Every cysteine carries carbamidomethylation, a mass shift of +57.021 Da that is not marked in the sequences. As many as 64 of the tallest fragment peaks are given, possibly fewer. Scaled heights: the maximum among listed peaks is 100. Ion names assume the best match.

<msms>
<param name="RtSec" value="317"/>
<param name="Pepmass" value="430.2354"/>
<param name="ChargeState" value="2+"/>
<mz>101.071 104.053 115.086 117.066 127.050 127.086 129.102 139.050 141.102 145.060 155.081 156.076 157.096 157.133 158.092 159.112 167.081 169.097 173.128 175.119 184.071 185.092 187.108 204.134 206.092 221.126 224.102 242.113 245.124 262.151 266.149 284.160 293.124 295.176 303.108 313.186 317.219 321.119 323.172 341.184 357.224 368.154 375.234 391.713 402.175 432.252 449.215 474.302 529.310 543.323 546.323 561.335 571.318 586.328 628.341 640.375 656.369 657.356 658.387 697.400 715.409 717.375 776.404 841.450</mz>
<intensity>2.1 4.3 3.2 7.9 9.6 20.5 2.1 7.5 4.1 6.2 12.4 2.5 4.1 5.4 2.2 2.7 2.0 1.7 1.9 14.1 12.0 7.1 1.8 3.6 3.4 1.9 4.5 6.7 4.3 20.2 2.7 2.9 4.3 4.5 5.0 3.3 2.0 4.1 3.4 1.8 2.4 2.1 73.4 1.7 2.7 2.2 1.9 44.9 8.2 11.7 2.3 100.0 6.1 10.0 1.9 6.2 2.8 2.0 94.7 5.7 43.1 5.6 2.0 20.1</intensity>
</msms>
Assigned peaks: y1 = 175.12 | y2 = 262.15 | y3 = 375.23 | y4 = 474.30 | y5 = 561.34 | y6 = 658.39 | y7 = 715.41 | b2 = 145.06 | y1-NH3 = 158.09 | y2-NH3 = 245.12 | y3-H2O = 357.22 | y5-H2O = 543.32 | y6-H2O = 640.38 | y7-H2O = 697.40 | b2-H2O = 127.05 | b3-H2O = 184.07 | b5-H2O = 368.15 | a2 = 117.07 | GP-CO internal = 127.09 | GP internal = 155.08 | PS-CO internal = 157.10 | SV-CO internal = 159.11 | PS-H2O internal = 167.08 | SV-H2O internal = 169.10 | PS internal = 185.09 | SV internal = 187.11 | SGP-H2O internal = 224.10 | SGP internal = 242.11 | PSV-H2O internal = 266.15 | PSV internal = 284.16 | GPSV internal = 341.18
ID: GSGPSVLSR
Confidence: confident
Modified residues: none | Elemental formula: C35H62N12O13 | Monoisotopic mass: 858.4559 Da | Precursor mass error: +0.4 ppm | Bond coverage: 7 of 8 | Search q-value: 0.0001
Probable co-eluting peptide: AAMGPGISR, charge 2, m/z 430.23; its peaks: y4 = 432.25 | y5 = 529.31 | y6 = 586.33 | y7 = 717.38

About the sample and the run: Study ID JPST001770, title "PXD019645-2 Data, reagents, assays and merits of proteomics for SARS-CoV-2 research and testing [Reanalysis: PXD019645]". The protein sample was treated with trypsin for digestion. MS/MS acquired on Orbitrap Fusion Lumos.